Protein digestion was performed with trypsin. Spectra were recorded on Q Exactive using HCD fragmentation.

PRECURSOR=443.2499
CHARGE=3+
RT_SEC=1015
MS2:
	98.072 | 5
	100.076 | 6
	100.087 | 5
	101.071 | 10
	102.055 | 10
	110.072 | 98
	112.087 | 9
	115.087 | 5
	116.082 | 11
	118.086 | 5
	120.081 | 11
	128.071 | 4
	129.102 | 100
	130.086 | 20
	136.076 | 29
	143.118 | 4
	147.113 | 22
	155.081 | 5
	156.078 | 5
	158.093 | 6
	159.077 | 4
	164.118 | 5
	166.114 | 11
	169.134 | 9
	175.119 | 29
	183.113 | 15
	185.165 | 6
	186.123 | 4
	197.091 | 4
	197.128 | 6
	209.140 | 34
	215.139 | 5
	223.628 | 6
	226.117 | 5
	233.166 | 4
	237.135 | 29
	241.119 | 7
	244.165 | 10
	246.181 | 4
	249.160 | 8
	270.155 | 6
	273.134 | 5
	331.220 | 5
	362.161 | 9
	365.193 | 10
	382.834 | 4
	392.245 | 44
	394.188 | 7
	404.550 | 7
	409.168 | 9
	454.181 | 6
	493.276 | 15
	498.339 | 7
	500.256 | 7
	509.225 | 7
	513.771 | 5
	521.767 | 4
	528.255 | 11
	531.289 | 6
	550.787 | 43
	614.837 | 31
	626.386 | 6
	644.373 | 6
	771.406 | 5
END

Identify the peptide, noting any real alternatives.
  VKDSDERPLLR - 99%

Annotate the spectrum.
102.055 (immonium E), 112.087 (immonium R-NH3), 158.093 (y1-NH3), 175.119 (y1), 273.134 (b5²⁺), 392.245 (y6²⁺), 493.276 (y8²⁺), 498.339 (y4), 550.787 (y9²⁺), 614.837 (y10²⁺)